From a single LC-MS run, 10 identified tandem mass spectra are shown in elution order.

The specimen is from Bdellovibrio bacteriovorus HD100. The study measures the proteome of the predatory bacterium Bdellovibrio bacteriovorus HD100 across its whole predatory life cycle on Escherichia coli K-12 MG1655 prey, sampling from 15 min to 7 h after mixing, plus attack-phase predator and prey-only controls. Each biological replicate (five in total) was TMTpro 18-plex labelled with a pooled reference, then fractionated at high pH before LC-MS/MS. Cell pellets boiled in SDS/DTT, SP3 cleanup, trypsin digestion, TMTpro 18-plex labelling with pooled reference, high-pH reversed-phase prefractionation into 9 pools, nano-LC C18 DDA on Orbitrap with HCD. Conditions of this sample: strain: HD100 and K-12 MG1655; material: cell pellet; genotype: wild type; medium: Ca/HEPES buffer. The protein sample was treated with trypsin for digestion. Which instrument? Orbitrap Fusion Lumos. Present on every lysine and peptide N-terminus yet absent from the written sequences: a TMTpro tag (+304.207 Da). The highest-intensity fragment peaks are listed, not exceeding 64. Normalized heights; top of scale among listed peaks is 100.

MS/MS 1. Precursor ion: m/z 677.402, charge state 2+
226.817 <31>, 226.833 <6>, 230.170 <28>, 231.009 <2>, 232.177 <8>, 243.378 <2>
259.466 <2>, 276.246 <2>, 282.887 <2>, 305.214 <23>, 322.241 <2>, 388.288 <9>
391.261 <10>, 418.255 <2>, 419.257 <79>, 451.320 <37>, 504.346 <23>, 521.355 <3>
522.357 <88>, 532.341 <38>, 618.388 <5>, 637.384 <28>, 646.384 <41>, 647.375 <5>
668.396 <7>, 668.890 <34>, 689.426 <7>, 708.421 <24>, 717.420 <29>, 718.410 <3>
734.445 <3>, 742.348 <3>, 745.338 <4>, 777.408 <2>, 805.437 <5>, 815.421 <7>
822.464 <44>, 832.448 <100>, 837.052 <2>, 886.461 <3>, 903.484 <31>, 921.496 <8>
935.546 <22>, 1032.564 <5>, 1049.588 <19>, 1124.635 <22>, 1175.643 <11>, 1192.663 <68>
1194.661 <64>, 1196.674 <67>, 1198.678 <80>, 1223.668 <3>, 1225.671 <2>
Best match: NINADAK
Confidence in the match: 99%
Could also be: none close
Intensity explained: 59%
Observed mass: 1352.789 Da
Fragment assignments: 451.320 [y1] | 522.357 [y2] | 637.384 [y3] | 708.421 [y4] | 822.464 [y5] | 935.546 [y6] | 419.257 [b1] | 532.341 [b2] | 646.384 [b3] | 717.420 [b4] | 832.448 [b5] | 903.484 [b6] | 805.437 [y5-17] | 815.421 [b5-17] | 886.461 [b6-17] | 391.261 [a1] | 504.346 [a2] | 618.388 [a3] | 689.426 [a4] | 668.396 [parent-18(2+)] | 668.890 [parent-17(2+)] | 305.214 [intact tag]

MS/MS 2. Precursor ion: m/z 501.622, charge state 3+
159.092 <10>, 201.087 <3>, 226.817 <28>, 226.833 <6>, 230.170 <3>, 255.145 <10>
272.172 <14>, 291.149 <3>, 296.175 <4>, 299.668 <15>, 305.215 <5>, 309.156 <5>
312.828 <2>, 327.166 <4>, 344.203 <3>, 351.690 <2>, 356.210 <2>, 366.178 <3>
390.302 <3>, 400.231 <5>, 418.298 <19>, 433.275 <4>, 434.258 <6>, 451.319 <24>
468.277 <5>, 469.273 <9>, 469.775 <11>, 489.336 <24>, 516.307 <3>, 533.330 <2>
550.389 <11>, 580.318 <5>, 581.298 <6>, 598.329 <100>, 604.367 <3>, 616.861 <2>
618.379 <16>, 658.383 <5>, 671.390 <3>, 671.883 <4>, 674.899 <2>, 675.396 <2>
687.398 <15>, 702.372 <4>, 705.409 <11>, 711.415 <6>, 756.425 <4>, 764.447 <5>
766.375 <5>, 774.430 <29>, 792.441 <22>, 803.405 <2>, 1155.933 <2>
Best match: LAESSLPTQPR
Confidence in the match: 99%
Could also be: none close
Intensity explained: 65%
Observed mass: 1501.844 Da
Fragment assignments: 272.172 [y2] | 400.231 [y3] | 598.329 [y5] | 299.668 [y5(2+)] | 711.415 [y6] | 356.210 [y6(2+)] | 418.298 [b1] | 489.336 [b2] | 618.379 [b3] | 705.409 [b4] | 792.441 [b5] | 255.145 [y2-17] | 580.318 [y5-18] | 581.298 [y5-17] | 687.398 [b4-18] | 774.430 [b5-18] | 390.302 [a1] | 764.447 [a5] | 201.087 [internal AE] | 309.156 [internal PTQ-18] | 327.166 [internal PTQ] | 305.215 [intact tag]

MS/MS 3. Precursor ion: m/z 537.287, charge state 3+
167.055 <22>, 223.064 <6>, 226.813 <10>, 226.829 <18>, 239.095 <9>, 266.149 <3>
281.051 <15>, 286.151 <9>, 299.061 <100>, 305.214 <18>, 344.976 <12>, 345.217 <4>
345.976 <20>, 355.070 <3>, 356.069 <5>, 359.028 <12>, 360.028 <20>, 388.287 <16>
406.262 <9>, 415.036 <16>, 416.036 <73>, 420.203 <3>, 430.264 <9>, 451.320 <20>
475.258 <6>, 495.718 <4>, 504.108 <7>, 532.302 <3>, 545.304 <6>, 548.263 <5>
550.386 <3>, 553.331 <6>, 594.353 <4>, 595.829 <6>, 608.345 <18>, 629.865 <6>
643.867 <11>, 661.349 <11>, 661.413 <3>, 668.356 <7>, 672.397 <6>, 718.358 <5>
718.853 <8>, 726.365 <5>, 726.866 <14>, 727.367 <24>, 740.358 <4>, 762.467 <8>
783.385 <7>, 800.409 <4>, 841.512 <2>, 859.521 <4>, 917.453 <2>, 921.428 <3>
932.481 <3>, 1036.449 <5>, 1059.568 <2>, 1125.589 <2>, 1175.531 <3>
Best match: IRDMEIQMNR
Confidence in the match: 90%
Could also be: none close
Intensity explained: 11%
Observed mass: 1608.839 Da
Fragment assignments: 420.203 [y3] | 548.263 [y4] | 661.349 [y5] | 921.428 [y7] | 1036.449 [y8] | 345.217 [b3(2+)] | 475.258 [b5(2+)] | 595.829 [b7(2+)] | 1175.531 [y9-17] | 672.397 [b3-17] | 932.481 [b5-17] | 305.214 [intact tag]

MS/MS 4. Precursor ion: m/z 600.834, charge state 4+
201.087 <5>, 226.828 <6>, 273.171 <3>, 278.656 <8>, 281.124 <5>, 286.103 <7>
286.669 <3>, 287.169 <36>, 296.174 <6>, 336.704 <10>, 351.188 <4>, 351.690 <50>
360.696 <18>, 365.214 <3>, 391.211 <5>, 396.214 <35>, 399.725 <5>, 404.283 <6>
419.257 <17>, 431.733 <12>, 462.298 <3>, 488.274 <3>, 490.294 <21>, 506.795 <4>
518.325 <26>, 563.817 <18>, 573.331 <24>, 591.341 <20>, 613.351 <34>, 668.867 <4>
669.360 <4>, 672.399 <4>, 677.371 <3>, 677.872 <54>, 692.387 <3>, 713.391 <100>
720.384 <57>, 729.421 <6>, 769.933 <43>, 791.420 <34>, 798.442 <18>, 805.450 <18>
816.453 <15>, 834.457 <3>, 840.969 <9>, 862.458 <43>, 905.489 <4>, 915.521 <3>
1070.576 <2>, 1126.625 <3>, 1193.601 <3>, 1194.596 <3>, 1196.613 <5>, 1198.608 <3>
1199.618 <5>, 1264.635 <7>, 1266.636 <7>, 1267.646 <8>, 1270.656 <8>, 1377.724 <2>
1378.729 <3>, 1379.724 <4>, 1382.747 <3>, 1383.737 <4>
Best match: NATEAALAEVNNQYKR
Confidence in the match: 99%
Could also be: none close
Intensity explained: 59%
Observed mass: 2399.307 Da
Fragment assignments: 506.795 [y5(2+)] | 1126.625 [y6] | 563.817 [y6(2+)] | 613.351 [y7(2+)] | 677.872 [y8(2+)] | 713.391 [y9(2+)] | 769.933 [y10(2+)] | 805.450 [y11(2+)] | 840.969 [y12(2+)] | 905.489 [y13(2+)] | 419.257 [b1] | 490.294 [b2] | 591.341 [b3] | 720.384 [b4] | 791.420 [b5] | 862.458 [b6] | 668.867 [y8-18(2+)] | 669.360 [y8-17(2+)] | 573.331 [b3-18] | 462.298 [a2] | 692.387 [a4] | 834.457 [a6] | 201.087 [internal EA]

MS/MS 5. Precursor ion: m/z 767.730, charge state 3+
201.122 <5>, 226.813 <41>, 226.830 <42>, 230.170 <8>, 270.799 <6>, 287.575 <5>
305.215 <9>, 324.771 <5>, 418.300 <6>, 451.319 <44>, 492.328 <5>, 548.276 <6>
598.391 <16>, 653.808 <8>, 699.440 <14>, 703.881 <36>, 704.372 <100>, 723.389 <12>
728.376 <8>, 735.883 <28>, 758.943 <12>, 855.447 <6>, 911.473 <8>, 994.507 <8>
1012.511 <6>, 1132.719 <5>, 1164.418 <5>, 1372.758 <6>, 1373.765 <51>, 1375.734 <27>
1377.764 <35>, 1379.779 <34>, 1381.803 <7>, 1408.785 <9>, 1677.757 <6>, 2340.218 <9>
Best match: TTTDSTTTNDLM(+15.99)TFK
Confidence in the match: 90%
Could also be: none close
Intensity explained: 18%
Observed mass: 2300.168 Da
Fragment assignments: 451.319 [y1] | 598.391 [y2] | 699.440 [y3] | 723.389 [b4] | 911.473 [b6] | 1012.511 [b7] | 994.507 [b7-18] | 305.215 [intact tag]

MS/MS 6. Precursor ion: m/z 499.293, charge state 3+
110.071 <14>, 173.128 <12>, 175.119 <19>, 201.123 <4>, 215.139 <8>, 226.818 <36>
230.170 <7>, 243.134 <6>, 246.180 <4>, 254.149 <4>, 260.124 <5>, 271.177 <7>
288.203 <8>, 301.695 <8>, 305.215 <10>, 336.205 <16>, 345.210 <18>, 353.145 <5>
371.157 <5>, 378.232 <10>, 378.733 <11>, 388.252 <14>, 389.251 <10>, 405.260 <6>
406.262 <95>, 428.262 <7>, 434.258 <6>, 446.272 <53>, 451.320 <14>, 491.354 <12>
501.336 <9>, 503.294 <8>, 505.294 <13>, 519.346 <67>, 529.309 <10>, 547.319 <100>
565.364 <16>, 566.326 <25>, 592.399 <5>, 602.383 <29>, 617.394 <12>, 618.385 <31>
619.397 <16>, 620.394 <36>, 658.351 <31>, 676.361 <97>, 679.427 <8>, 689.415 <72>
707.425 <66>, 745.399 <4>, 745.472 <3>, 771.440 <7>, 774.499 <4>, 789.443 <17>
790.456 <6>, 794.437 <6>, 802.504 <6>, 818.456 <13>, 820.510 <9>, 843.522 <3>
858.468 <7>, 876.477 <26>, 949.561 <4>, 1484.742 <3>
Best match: TITSLETGTIR
Confidence in the match: 99%
Could also be: none close
Intensity explained: 71%
Observed mass: 1494.857 Da
Fragment assignments: 175.119 [y1] | 288.203 [y2] | 389.251 [y3] | 446.272 [y4] | 547.319 [y5] | 676.361 [y6] | 789.443 [y7] | 876.477 [y8] | 406.262 [b1] | 519.346 [b2] | 620.394 [b3] | 707.425 [b4] | 820.510 [b5] | 271.177 [y2-17] | 428.262 [y4-18] | 529.309 [y5-18] | 658.351 [y6-18] | 771.440 [y7-18] | 858.468 [y8-18] | 501.336 [b2-18] | 602.383 [b3-18] | 689.415 [b4-18] | 802.504 [b5-18] | 491.354 [a2] | 592.399 [a3] | 679.427 [a4] | 173.128 [internal SL-28] | 201.123 [internal SL] | 215.139 [internal IT] | 243.134 [internal LE] | 260.124 [internal TGT] | 305.215 [intact tag]

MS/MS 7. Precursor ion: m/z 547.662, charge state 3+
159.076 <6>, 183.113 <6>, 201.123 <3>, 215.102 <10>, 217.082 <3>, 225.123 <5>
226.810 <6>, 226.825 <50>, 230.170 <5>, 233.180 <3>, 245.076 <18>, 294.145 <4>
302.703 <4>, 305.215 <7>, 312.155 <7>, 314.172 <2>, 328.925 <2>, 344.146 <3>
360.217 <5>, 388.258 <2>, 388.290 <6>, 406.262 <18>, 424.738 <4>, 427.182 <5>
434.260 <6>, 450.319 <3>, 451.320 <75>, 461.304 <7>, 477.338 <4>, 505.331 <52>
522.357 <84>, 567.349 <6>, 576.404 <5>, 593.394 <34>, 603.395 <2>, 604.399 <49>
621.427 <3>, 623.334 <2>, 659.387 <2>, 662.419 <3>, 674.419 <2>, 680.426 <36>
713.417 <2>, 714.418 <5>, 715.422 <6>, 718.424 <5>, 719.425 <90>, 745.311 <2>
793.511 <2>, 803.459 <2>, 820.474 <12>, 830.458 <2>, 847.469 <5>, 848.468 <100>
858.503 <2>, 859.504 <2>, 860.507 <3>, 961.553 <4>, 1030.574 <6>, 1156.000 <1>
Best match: TVVDELSAAK
Confidence in the match: 99%
Could also be: none close
Intensity explained: 79%
Observed mass: 1639.964 Da
Fragment assignments: 451.320 [y1] | 522.357 [y2] | 593.394 [y3] | 680.426 [y4] | 793.511 [y5] | 406.262 [b1] | 505.331 [b2] | 604.399 [b3] | 719.425 [b4] | 848.468 [b5] | 961.553 [b6] | 662.419 [y4-18] | 388.258 [y5-18(2+)] | 830.458 [b5-18] | 1030.574 [b7-18] | 477.338 [a2] | 576.404 [a3] | 820.474 [a5] | 159.076 [internal SA] | 183.113 [internal LS-18] | 201.123 [internal LS] | 215.102 [internal VD] | 217.082 [internal DE-28] | 245.076 [internal DE] | 314.172 [internal VVD] | 344.146 [internal VDE] | 305.215 [intact tag]

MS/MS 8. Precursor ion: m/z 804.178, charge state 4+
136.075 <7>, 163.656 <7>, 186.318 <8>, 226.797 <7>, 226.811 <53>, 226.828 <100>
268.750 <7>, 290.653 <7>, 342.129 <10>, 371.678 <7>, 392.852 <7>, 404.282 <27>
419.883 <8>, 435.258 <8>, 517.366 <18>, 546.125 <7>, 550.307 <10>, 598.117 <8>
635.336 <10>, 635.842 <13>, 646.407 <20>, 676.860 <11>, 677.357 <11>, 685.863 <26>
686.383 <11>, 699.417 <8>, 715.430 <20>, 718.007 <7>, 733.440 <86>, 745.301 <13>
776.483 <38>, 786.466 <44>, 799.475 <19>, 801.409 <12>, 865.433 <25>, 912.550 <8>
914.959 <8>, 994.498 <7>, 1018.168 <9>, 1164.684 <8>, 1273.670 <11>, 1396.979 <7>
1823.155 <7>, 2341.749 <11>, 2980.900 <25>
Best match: INSHIETSTTPDEVLSGSEILQAQLAR
Confidence in the match: 90%
Could also be: none close
Intensity explained: 18%
Observed mass: 3212.683 Da
Fragment assignments: 686.383 [y6] | 799.475 [y7] | 912.550 [y8] | 435.258 [b5(2+)] | 550.307 [b7(2+)] | 865.433 [b13(2+)] | 914.959 [b14(2+)] | 635.336 [b9-18(2+)] | 635.842 [b9-17(2+)] | 685.863 [b10-18(2+)]

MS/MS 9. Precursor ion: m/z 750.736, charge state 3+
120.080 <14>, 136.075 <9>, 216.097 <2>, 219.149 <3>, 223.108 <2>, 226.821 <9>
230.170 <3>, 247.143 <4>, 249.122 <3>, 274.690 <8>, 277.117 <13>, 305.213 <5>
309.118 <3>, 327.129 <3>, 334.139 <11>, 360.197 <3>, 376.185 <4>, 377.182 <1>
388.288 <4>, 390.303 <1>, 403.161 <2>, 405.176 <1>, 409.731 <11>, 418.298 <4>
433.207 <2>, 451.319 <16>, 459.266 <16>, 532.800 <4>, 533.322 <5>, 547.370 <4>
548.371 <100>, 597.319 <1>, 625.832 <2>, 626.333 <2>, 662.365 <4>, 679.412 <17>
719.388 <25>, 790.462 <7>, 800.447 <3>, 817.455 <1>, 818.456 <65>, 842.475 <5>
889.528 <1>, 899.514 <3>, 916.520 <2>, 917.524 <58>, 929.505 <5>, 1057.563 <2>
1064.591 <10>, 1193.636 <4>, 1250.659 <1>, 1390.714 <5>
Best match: IDEGVVFEGASYMPK
Confidence in the match: 99%
Could also be: none close
Intensity explained: 86%
Observed mass: 2249.186 Da
Fragment assignments: 451.319 [y1] | 548.371 [y2] | 274.690 [y2(2+)] | 679.412 [y3] | 842.475 [y4] | 929.505 [y5] | 1057.563 [y7] | 418.298 [b1] | 533.322 [b2] | 662.365 [b3] | 719.388 [b4] | 818.456 [b5] | 917.524 [b6] | 1064.591 [b7] | 1193.636 [b8] | 1250.659 [b9] | 800.447 [b5-18] | 899.514 [b6-18] | 1390.714 [b11-18] | 390.303 [a1] | 790.462 [a5] | 889.528 [a6] | 216.097 [internal GAS] | 219.149 [internal VF-28] | 247.143 [internal VF] | 249.122 [internal FE-28] | 277.117 [internal FE] | 334.139 [internal FEG] | 376.185 [internal VFE] | 405.176 [internal FEGA] | 433.207 [internal VFEG] | 120.080 [F immonium] | 136.075 [Y immonium] | 305.213 [intact tag]

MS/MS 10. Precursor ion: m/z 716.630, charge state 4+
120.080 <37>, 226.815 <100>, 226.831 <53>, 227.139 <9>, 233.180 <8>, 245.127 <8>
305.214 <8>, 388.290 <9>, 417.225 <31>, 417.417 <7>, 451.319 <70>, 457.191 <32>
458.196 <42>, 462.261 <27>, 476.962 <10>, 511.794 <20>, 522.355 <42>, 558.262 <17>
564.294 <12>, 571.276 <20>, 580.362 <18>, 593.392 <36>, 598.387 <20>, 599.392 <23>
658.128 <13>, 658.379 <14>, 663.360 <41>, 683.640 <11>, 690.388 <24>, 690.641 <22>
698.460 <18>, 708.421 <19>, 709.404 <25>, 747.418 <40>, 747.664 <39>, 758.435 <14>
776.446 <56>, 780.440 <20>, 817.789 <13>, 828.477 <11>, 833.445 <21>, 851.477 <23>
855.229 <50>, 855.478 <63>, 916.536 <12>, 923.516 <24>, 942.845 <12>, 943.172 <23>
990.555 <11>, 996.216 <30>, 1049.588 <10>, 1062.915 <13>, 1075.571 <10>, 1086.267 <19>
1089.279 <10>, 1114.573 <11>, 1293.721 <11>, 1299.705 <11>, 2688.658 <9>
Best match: GSDVIFVAAGASNTGVFDAAEEK
Confidence in the match: 90%
Could also be: none close
Intensity explained: 25%
Observed mass: 2862.491 Da
Fragment assignments: 451.319 [y1] | 580.362 [y2] | 709.404 [y3] | 780.440 [y4] | 851.477 [y5] | 564.294 [b3] | 663.360 [b4] | 776.446 [b5] | 923.516 [b6] | 758.435 [b5-18] | 120.080 [F immonium] | 305.214 [intact tag]